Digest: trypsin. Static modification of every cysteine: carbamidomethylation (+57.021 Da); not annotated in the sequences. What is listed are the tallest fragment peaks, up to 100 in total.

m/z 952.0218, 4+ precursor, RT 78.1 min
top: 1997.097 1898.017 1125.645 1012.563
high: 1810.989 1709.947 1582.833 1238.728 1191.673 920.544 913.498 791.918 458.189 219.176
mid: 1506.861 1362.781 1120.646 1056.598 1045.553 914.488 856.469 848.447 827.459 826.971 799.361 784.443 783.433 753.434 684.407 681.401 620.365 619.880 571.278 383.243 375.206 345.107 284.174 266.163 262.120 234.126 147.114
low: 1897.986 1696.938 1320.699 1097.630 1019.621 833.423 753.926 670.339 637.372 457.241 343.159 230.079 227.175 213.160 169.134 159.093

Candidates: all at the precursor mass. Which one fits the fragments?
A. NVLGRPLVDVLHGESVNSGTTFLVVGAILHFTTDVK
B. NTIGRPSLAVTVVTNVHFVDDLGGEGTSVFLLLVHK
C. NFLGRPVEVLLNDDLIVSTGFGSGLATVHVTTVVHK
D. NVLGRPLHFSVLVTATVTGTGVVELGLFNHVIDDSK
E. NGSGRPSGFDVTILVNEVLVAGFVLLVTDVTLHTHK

It is C, NFLGRPVEVLLNDDLIVSTGFGSGLATVHVTTVVHK. The counts of b and y ions that match are 2 for A, 3 for B, 26 for C, 2 for D and 2 for E.

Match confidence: 99%
Assigned peaks:
- y1, 147.114
- internal-VL, 213.160
- internal-LL, 227.175
- internal-ND, 230.079
- a2, 234.126
- b2, 262.120
- y2-H2O, 266.163
- y2, 284.174
- internal-NDD, 345.107
- b3, 375.206
- y3, 383.243
- b8(2+), 457.241
- internal-LNDD, 458.189
- b11(2+), 619.880
- y13(2+), 681.401
- y6, 684.407
- y15(2+), 753.434
- b7, 784.443
- b14(2+), 791.918
- y16(2+), 826.971
- b15(2+), 848.447
- y25(3+), 856.469
- b8, 913.498
- y8, 920.544
- b9, 1012.563
- y9, 1019.621
- y10, 1120.646
- b10, 1125.645
- y11, 1191.673
- b11, 1238.728
- b14, 1582.833
- y17, 1709.947
- y18, 1810.989
- y19, 1898.017
- y20, 1997.097